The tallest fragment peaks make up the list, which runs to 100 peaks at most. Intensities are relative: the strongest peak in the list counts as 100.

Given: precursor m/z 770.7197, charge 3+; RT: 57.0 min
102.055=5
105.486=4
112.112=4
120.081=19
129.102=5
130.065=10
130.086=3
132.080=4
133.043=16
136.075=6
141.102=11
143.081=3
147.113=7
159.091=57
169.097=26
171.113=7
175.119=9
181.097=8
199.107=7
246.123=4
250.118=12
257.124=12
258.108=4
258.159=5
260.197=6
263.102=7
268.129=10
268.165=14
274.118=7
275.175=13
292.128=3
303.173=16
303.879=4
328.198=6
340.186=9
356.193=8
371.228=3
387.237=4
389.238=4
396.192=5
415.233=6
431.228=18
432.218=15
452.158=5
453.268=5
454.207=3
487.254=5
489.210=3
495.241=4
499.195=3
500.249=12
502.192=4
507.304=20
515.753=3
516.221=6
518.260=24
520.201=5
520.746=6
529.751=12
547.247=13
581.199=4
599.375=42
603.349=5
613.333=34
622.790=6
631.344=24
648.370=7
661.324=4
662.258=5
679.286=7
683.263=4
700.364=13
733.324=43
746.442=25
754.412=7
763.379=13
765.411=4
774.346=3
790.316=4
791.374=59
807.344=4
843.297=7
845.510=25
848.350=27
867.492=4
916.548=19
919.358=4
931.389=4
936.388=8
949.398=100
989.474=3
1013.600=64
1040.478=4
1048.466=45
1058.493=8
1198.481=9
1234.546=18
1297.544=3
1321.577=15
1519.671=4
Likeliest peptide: AANVC(cam)YQEFDVPAVFPIELK
Conf.: near certain
Chemical formula: C107H160N24O31S
Monoisotopic mass: 2309.1402 Da
Precursor error: -1.3 ppm
Intensity explained: 33%
Bond coverage: 16 of 19
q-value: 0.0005
Protein's organism: Homo sapiens
Precursor neutral mass: 2309.137 Da
Assigned peaks:
- E immonium, 102.055
- F immonium, 120.081
- y_1-H2O, 129.102
- y_1-NH3, 130.086
- C(cam) immonium, 133.043
- Y immonium, 136.075
- b_2, 143.081
- y_1, 147.113
- b_3, 257.124
- y_2, 260.197
- int(VPA), 268.165
- a_4, 328.198
- int(PIE), 340.186
- b_4, 356.193
- y_3-H2O, 371.228
- y_3, 389.238
- int(PAVF), 415.233
- int(C(cam)YQ), 452.158
- int(PIEL), 453.268
- int(FPIE), 487.254
- b_5-NH3, 499.195
- y_9++, 507.304
- b_5, 516.221
- int(QEFD), 520.201
- int(C(cam)YQE), 581.199
- y_5, 599.375
- b_6-NH3, 662.258
- b_6, 679.286
- y_6, 746.442
- b_7-NH3, 790.316
- b_7, 807.344
- y_7, 845.510
- y_8, 916.548
- b_8-NH3, 919.358
- b_8, 936.388
- y_9, 1013.600
- b_10, 1198.481
- b_11, 1297.544

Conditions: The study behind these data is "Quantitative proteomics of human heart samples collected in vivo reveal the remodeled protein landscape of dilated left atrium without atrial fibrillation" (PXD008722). Material from Homo sapiens was analysed. The sample: material: right atrium biopsy; clinical group: mitral valve regurgitation; fraction: 3. Peptides were generated by digestion with trypsin. MS2 spectra: HCD, acquired on Q Exactive.